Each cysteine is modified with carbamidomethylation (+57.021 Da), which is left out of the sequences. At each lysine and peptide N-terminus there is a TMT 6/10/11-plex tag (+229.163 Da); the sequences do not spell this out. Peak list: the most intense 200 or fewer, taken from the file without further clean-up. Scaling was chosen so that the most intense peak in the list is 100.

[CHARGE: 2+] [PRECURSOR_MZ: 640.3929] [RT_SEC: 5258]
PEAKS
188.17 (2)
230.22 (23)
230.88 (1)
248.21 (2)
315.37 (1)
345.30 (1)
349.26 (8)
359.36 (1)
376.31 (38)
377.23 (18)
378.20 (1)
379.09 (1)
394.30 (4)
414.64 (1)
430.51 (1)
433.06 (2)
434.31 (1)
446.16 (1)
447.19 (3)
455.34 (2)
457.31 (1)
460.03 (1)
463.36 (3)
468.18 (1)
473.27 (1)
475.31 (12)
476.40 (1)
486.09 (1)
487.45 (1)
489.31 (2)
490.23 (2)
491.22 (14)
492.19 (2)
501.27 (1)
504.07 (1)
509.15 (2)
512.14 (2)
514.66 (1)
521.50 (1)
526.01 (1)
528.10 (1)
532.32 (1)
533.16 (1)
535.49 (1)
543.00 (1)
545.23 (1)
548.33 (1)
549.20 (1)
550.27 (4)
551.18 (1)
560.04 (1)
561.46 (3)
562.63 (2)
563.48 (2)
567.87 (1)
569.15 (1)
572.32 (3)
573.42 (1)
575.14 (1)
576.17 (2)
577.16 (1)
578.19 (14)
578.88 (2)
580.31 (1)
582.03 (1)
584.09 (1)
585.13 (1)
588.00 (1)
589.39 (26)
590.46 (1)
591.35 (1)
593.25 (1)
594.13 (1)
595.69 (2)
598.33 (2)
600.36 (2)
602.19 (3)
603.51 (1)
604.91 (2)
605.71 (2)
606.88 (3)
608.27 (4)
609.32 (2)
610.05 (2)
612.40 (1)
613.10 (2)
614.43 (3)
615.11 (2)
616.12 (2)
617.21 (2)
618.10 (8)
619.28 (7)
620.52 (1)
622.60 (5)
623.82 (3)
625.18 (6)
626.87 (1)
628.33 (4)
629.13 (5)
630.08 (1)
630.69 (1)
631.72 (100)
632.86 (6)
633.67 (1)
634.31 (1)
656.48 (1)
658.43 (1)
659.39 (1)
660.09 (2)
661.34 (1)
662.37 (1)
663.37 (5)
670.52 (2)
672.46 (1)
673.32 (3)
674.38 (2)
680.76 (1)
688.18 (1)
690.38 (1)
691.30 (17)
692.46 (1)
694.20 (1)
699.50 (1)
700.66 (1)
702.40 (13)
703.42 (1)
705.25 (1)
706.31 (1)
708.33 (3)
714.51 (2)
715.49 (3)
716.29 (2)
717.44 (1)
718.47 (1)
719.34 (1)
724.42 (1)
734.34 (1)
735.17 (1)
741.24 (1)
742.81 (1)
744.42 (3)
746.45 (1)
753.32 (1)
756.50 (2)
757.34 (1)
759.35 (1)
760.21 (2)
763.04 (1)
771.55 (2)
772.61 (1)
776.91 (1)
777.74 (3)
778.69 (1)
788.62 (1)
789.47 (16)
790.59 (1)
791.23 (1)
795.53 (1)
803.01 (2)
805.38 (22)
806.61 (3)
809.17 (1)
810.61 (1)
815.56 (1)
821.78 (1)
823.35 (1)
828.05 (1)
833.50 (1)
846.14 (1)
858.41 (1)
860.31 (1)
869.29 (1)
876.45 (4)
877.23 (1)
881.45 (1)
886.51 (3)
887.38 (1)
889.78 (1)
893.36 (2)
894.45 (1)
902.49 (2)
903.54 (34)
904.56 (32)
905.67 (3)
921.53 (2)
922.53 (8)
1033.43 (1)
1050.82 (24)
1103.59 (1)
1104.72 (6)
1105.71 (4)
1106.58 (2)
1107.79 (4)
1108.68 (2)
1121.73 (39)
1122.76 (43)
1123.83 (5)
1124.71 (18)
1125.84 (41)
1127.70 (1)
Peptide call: FNSLNVK
Confidence in the match: firm
Calculated mass: 1278.7702 Da
Cleavages seen: 6 of 6
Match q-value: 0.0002
Protein: Deoxyribonuclease II family protein (PAPYR_1696, A0ABQ8UWP4)
Position in protein: 272-278
Species: Paratrimastix pyriformis
Measured neutral mass: 1278.771 Da
Residues whose order the peaks leave open: none
Explained peaks: y1 376.31; y2 475.31; y3 589.39; y4 702.40; y5 789.47; y6 903.54; b1 377.23; b2 491.22; b3 578.19; b4 691.30; b5 805.38; y3-NH3 572.32; y5-H2O 771.55; b4-H2O 673.32; a1 349.26; a3 550.27; a4 663.37; a6 876.45; precursor-H2O++ 631.72; b1 13C 378.20; y2 13C 476.40; b2 13C 492.19; y3-NH3 13C 573.42; y3 13C 590.46; b4 13C 692.46; y4 13C 703.42; y5-H2O 13C 772.61; y5 13C 790.59

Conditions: Species of origin: Paratrimastix pyriformis. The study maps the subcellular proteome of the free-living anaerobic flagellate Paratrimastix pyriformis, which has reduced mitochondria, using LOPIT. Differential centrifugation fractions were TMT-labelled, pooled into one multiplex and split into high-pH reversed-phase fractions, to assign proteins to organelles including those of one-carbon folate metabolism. Sample details: material: cells; tmt channels: differential centrifugation subcellular fractions (LOPIT). Proteins were cut into peptides with trypsin. MS2 spectra: CID, acquired on Orbitrap Fusion. Low-resolution MS/MS; allow 0.5 m/z on fragment masses.